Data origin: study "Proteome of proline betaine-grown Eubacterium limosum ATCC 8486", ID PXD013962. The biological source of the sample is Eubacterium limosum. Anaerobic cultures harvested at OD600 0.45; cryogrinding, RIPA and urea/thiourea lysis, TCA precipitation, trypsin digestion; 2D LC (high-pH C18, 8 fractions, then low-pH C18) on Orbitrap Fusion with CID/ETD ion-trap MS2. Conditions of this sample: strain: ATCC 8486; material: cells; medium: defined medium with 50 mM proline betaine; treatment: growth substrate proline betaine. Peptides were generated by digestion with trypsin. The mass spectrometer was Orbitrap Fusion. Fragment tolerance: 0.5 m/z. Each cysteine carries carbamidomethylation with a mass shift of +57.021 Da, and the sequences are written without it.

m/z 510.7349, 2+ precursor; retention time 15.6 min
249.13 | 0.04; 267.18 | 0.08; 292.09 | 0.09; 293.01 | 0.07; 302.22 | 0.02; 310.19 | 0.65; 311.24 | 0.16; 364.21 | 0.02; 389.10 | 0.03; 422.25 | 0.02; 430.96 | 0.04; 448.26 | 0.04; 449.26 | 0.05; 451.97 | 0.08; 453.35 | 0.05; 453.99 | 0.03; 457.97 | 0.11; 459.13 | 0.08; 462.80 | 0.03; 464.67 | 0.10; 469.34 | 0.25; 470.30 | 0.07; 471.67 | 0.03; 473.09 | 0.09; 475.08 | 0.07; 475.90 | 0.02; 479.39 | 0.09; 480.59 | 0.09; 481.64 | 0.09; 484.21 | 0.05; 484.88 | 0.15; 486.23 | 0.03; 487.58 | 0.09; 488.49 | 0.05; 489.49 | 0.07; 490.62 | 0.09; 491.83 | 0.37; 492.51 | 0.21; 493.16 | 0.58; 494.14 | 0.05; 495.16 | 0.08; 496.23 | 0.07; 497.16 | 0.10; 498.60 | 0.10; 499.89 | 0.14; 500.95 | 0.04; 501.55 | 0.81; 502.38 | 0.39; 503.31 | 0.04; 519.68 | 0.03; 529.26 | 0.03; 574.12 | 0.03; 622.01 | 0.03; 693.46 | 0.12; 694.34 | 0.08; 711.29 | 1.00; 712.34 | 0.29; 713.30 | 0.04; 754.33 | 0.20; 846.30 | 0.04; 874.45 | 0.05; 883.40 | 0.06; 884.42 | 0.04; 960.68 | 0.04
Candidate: HETEVDYK
Posterior probability: 95%
Modified residues: none
Calculated mass: 1019.4560 Da
Cleavages seen: 5 of 7
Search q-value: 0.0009
Protein match: Small ribosomal subunit protein bS18 (rpsR, A0A0U3G3L8)
Residues: 18-25
Taxon: Eubacterium limosum
Measured neutral mass: 1019.455 Da
Residues whose order the peaks leave open: T3-E4, V5-D6
Matched peaks:
249.13,b2-H2O
267.18,b2
292.09,y2-H2O
310.19,y2
497.16,b4
501.55,prec-H2O 2+
711.29,b6
712.34,b6 isotope
754.33,y6
874.45,b7
883.40,y7
884.42,y7 isotope